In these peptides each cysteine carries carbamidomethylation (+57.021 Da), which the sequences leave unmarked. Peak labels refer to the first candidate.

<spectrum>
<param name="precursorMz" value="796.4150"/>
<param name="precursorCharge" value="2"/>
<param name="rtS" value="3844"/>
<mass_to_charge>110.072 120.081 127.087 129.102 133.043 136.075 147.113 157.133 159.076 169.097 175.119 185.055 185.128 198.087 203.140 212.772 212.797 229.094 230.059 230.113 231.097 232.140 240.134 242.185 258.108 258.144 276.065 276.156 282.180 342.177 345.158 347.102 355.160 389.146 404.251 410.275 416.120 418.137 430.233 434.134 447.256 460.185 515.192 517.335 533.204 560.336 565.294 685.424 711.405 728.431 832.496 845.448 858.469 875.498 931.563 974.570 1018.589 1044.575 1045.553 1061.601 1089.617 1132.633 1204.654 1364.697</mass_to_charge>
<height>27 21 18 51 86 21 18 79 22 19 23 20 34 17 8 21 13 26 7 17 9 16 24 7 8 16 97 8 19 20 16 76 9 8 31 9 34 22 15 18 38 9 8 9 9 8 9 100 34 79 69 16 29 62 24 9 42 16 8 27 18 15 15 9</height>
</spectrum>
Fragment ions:
y1 147.113
y2 276.156
y3 447.256
y4 560.336
y6 728.431
y7 875.498
y8 974.570
y9 1061.601
y10 1132.633
b2 185.128
b3 345.158
b4 460.185
y1-18 129.102
y2-18 258.144
y3-17 430.233
y6-17 711.405
y7-17 858.469
y9-17 1044.575
a2 157.133
internal PAI 282.180
internal CDA 347.102
internal ICD 389.146
internal CDAS 434.134
immonium F 120.081
immonium C(cam) 133.043
Plausible peptides:
- AICDASVFPAIK[Carbamyl]EK (fairly confident, 90%)
Molecular formula: C70H114N18O22S
Monoisotopic mass: 1590.8076 Da
Share of listed intensity explained: 47%
Cleavages seen: 11 of 13
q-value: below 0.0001

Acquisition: The material is from Dreissena polymorpha. The protease here was trypsin. Instrument for these spectra: Q Exactive HF.